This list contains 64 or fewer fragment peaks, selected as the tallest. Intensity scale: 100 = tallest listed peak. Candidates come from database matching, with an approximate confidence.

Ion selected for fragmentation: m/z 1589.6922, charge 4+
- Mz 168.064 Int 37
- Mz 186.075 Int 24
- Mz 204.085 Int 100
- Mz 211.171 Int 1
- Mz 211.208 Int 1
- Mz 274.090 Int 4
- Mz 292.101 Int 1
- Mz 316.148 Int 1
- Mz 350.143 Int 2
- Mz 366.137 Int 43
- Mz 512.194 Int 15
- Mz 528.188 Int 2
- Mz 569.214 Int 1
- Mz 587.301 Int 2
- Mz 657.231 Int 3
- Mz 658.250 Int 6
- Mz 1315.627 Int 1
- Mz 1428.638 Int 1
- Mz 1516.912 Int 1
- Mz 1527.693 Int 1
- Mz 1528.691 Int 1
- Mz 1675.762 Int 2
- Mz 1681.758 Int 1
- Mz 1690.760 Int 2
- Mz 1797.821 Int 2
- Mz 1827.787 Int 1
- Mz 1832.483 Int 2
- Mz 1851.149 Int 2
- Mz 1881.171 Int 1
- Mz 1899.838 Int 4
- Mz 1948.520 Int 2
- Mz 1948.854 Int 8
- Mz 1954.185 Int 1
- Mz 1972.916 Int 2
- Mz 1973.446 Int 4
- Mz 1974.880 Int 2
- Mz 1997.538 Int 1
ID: none found
Observed mass: 6354.740 Da

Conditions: The protease used was trypsin. The experiment used HCD for fragmentation.